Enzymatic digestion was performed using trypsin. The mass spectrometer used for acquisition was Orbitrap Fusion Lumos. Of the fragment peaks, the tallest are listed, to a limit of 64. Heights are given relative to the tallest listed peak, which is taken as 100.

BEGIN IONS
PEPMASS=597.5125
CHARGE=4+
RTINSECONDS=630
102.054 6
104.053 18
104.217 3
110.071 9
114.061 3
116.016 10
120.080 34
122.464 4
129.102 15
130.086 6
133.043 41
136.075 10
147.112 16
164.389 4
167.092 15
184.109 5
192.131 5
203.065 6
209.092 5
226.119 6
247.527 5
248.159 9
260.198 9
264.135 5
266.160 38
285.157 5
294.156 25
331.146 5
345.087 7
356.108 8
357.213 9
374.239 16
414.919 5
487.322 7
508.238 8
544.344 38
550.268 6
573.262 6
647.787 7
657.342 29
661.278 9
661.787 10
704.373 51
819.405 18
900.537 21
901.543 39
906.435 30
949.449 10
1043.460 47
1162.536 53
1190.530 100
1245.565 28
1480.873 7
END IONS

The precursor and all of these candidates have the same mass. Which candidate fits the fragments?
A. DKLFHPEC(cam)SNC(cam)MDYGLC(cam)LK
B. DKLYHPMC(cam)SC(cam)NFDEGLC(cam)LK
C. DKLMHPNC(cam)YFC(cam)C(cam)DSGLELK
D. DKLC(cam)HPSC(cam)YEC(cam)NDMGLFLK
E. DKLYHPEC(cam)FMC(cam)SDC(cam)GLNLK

Best fit: E
Matches among the b and y ions: 3 for A, 4 for B, 3 for C, 3 for D and 12 for E.

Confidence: very strong, 99%
Annotation: 147.112: y1, 260.198: y2, 374.239: y3, 487.322: y4, 544.344: y5, 704.373: y6, 819.405: y7, 906.435: y8, 357.213: b3, 657.342: b5, 1043.460: b8, 1190.530: b9, 129.102: y1-H2O, 130.086: y1-NH3, 226.119: b2-H2O, 1162.536: a9, 203.065: int. SD, 285.157: int. GLN, 331.146: int. C(cam)GL, 102.054: E immonium, 104.053: M immonium, 110.071: H immonium, 120.080: F immonium, 133.043: C(cam) immonium, 136.075: Y immonium